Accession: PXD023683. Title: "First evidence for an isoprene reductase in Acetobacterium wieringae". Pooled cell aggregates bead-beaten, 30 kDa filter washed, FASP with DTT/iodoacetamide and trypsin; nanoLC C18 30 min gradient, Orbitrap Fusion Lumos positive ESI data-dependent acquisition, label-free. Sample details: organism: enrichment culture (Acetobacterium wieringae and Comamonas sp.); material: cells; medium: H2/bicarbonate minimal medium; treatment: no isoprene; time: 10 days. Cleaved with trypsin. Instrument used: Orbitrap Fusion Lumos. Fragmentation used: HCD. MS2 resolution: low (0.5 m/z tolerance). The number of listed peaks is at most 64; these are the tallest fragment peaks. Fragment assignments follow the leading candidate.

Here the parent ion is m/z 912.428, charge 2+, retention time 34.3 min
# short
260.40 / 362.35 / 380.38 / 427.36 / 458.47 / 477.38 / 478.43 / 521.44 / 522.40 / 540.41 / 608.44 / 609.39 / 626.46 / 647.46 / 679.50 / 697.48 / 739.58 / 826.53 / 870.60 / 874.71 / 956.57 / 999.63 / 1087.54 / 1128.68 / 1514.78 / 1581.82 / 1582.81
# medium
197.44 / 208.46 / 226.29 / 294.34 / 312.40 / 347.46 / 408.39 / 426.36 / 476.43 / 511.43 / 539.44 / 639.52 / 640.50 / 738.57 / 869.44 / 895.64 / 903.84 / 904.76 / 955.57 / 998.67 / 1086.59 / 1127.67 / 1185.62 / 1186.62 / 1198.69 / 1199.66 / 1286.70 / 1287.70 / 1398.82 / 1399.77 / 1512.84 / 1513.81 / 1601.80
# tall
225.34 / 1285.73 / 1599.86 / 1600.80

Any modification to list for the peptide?
No, none.

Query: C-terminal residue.
Lysine (K).

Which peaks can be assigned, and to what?
260.40 [y2], 347.46 [y3], 476.43 [y4], 639.52 [y5], 738.57 [y6], 869.44 [y7], 998.67 [y8], 1127.67 [y9], 1198.69 [y10], 1285.73 [y11], 1398.82 [y12], 1512.84 [y13], 1599.86 [y14], 225.34 [b2], 312.40 [b3], 426.36 [b4], 539.44 [b5], 626.46 [b6], 697.48 [b7], 826.53 [b8], 955.57 [b9], 478.43 [b9²⁺], 1086.59 [b10], 1185.62 [b11], 458.47 [y4-H2O], 1581.82 [y14-H2O], 1582.81 [y14-NH3], 294.34 [b3-H2O], 408.39 [b4-H2O], 521.44 [b5-H2O], 608.44 [b6-H2O], 679.50 [b7-H2O], 511.43 [a5], 903.84 [p-H2O²⁺], 427.36 [b4 13C], 477.38 [y4 13C], 540.41 [b5 13C], 640.50 [y5 13C], 870.60 [y7 13C], 956.57 [b9 13C], 999.63 [y8 13C], 1087.54 [b10 13C], 1128.68 [y9 13C], 1186.62 [b11 13C], 1199.66 [y10 13C], 1286.70 [y11 13C], 1399.77 [y12 13C], 1513.81 [y13 13C], 1600.80 [y14 13C]

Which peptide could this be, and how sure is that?
SHSNLSAEEMVYESLK, 0.99